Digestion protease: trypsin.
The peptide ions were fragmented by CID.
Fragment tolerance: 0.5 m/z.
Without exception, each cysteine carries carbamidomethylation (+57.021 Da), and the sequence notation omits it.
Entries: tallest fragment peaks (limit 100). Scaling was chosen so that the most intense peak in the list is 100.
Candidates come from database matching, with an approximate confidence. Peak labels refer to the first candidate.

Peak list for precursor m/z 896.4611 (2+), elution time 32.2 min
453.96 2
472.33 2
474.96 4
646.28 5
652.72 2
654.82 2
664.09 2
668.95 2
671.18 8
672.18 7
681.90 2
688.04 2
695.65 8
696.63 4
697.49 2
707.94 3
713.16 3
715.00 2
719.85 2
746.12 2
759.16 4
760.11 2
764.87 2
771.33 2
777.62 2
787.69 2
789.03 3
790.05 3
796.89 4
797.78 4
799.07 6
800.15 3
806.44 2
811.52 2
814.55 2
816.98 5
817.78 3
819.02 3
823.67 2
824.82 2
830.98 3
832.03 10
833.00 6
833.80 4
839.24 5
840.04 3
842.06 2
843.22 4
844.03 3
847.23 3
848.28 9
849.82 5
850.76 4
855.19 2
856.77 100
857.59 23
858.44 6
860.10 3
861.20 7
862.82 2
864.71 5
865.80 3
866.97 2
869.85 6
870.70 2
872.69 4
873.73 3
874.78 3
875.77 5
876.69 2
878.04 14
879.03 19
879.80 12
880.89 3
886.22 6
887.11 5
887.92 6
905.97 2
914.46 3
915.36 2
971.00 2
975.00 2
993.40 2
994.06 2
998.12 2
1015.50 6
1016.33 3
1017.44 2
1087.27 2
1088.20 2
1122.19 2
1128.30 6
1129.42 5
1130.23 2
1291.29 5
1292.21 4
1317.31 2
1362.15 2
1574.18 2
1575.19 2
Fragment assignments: 474.96: y4, 671.18: y6 +PV, 799.07: y7 +K, 886.22: y8 +S, 1128.30: y10 +LE, 1291.29: y11 +Y, 832.03: y15 2+, 759.16: b8-H2O, 878.04: a9, 760.11: b8-H2O iso1, 800.15: y7 iso1, 1129.42: y10 iso1, 1292.21: y11 iso1
Likeliest peptide: GAATEAYLESKPVQEAK (prob. 99%)
Theoretical neutral mass: 1790.9050 Da
Precursor error: +1.5 ppm
Intensity explained: 16%
Bond coverage: 7 of 16
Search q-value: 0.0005
Neutral mass: 1790.908 Da
Residues whose order the peaks leave open: G1-A2, A3-A6, L8-E9, P12-V13, Q14-K17